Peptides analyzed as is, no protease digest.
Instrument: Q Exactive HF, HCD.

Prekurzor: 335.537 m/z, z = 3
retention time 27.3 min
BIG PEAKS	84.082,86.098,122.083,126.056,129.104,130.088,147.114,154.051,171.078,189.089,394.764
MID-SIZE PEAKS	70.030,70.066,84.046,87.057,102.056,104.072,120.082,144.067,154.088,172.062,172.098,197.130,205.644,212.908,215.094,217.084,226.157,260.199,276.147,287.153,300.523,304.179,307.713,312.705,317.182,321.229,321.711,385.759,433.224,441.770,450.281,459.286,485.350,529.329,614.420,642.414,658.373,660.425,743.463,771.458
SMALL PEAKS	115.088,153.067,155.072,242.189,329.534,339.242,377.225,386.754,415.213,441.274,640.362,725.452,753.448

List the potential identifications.
SEFRPKIK
Confidence in the match: 99%

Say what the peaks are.
imm. P 70.066, imm. E-H2O 84.046, imm. K-NH3 84.082, imm. L/I 86.098, imm. E 102.056, imm. F 120.082, y1-H2O 129.104, y1-NH3 130.088, y1 147.114, a2 189.089, b2 217.084, y2-H2O 242.189, y2 260.199, y5++ 321.229, parent-H2O+++ 329.534, int. PKI 339.242, y6++ 394.764, int. EFR-H2O 415.213, int. EFR 433.224, y7-H2O++ 450.281, y7++ 459.286, y4 485.350, int. FRPK 529.329

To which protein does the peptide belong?
High mobility group protein B3 (HMGB3, O15347), residues 105 to 112.

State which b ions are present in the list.
b2.

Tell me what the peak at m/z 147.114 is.
At m/z 147.114: y1, corresponding to the last residue (K), charge 1+.

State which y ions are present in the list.
y1, y2, y4, y5, y6 and y7.